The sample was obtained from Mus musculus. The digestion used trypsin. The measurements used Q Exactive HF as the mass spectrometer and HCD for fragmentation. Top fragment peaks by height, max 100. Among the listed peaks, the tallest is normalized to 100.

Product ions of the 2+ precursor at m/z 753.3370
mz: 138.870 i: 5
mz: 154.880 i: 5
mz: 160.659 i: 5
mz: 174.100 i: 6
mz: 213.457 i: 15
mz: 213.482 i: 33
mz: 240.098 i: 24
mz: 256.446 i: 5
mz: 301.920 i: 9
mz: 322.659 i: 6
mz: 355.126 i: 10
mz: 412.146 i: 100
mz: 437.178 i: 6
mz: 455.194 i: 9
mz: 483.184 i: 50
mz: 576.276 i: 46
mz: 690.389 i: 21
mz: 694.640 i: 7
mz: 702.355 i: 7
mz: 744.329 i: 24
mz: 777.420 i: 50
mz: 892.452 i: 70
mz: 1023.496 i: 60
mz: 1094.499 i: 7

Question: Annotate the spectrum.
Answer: {"690.39": "y6", "777.42": "y7 +S", "892.45": "y8 +D", "1023.50": "y9 +M", "576.28": "y11²⁺ +GA", "240.10": "b2 +[Gln->pyro-Glu]-QQ", "355.13": "b3 +D", "412.15": "b4 +G", "483.18": "b5 +A", "744.33": "precursor-H2O²⁺"}

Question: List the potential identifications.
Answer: [Gln->pyro-Glu]-QQDGAMDSSQTRAK
Confidence: confident

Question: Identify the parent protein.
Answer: Calcium-transporting ATPase (Atp2b3, Q0VF55), residues 308 to 321.

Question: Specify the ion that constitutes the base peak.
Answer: You are looking at b4 at m/z 412.146, which corresponds to the first 4 residues (QQDG), charge 1+.